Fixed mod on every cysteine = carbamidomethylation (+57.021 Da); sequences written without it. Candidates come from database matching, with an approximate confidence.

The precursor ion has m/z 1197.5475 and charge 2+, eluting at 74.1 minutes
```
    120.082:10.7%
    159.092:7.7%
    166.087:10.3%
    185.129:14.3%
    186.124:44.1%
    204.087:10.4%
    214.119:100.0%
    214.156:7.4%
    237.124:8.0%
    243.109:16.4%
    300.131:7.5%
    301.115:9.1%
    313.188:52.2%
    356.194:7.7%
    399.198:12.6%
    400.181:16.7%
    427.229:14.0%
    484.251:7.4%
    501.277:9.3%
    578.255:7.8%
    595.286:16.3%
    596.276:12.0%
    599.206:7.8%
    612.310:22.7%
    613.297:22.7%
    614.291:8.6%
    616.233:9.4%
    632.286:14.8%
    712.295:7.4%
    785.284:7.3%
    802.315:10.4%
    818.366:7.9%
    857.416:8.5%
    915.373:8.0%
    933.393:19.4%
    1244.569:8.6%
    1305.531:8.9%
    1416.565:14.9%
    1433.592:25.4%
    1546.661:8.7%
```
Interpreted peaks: 120.082 imm F; 159.092 imm W; 166.087 y1; 185.129 internal IA; 186.124 a2; 214.119 b2; 237.124 y2; 243.109 internal NQ; 300.131 internal NGQ; 313.188 b3; 356.194 internal NQI; 399.198 internal VNGQ; 427.229 b4; 484.251 b5; 595.286 b6-NH3; 612.310 b6; 632.286 internal PFSNW; 818.366 internal PFSNWW
Ranking:
1) NVVNGQPFSNWWDNGSNQIAF (good, 90%)
Molecular formula: C108H148N30O33 | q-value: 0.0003 | From protein: Alpha-amylase (amy2a, Q6P5J0) | Position in protein: 415-435 | Taxon: Danio rerio | Measured neutral mass: 2393.080 Da | Termini: one end was not made by the enzyme | Residues the ladder does not order: N1-V2, P7-I19

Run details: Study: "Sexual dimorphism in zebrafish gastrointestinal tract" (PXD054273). Origin (species): Danio rerio. The enzyme used for digestion was trypsin. Fragmentation by HCD; spectra measured on Q Exactive HF.